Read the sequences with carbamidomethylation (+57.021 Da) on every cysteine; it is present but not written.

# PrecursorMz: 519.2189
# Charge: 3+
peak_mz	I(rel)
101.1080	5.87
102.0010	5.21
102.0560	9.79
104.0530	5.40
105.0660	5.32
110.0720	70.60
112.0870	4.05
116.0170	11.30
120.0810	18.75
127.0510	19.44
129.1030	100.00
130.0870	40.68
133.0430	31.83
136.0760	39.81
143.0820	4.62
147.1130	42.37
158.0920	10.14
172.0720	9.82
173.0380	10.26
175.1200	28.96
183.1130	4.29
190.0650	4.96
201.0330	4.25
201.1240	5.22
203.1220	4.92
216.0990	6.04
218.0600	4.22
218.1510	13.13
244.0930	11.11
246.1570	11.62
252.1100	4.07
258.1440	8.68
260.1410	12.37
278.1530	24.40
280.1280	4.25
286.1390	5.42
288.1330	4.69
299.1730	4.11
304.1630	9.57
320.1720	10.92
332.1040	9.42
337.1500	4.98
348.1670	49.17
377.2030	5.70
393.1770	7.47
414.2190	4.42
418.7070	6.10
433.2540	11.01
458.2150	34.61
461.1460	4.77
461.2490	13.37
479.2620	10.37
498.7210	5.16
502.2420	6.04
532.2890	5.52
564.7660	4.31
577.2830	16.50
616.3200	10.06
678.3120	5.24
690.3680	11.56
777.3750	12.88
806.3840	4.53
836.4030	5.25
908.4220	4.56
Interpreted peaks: y1 at 147.1130; y2 at 218.1510; y3²⁺ at 183.1130; y4 at 479.2620; y5 at 616.3200; y7 at 836.4030; y7²⁺ at 418.7070; y8²⁺ at 498.7210; b2 at 218.0600; b3 at 332.1040; b4 at 461.1460; y1-H2O at 129.1030; y1-NH3 at 130.0870; y2-NH3 at 201.1240; y4-H2O at 461.2490; a1 at 133.0430; a2 at 190.0650; imm K at 101.1080; imm E at 102.0560; imm H at 110.0720; imm F at 120.0810; imm Y at 136.0760
Putative peptide: CGNEVCGYHNFAK
Confidence in the match: 99%
Formula: C65H94N20O21S2 | Monoisotopic mass: 1554.6344 Da | Precursor mass error: +0.3 ppm | Explained intensity: 52% | Cleavages seen: 10 of 12 | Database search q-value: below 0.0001 | Observed mass: 1554.635 Da | Order not shown by the fragments: C1-G2, G7-Y8

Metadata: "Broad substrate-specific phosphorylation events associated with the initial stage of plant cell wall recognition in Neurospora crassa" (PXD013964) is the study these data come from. Sample: Neurospora crassa. Recorded for this sample: strain: FGSC 2489; genotype: wild type; medium: Vogel's salts, pre-grown on 2% sucrose; treatment: D-xylose; dose: 2 mM; time: 2 minute. Proteolysis: trypsin. Recorded on Q Exactive.